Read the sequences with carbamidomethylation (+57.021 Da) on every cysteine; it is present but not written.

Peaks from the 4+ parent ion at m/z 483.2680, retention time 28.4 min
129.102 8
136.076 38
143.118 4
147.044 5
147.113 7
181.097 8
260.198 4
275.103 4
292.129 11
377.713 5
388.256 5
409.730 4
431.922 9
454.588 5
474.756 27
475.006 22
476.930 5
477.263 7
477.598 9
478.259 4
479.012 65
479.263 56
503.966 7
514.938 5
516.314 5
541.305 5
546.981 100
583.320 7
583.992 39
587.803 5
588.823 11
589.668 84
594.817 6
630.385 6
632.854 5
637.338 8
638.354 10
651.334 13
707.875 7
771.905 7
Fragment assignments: y1 +K 147.113, y3 +LQ 388.256, y4 +Q 516.314, y13^3 503.966, y14^3 +E 546.981, y15^3 +Q 589.668, b2 +YQ 292.129, b11^2 651.334, b12^2 +L 707.875, b13^2 +Q 771.905, b13^3 514.938, y1-H2O 129.102, b2-NH3 275.103, precursor-NH3^4 479.012, immonium Y 136.076, precursor-NH3^4 13C 479.263
First choice: YQEASRPREALLQLQK (90%)
Calculated monoisotopic mass: 1929.0432 Da
Precursor error: -0.2 ppm
Share of listed intensity explained: 66%
Precursor neutral mass: 1929.043 Da
Order taken from the database: A4-L11, L14-Q15

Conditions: The sample: run type: standard. Fragmented by HCD. Material: synthetic peptides.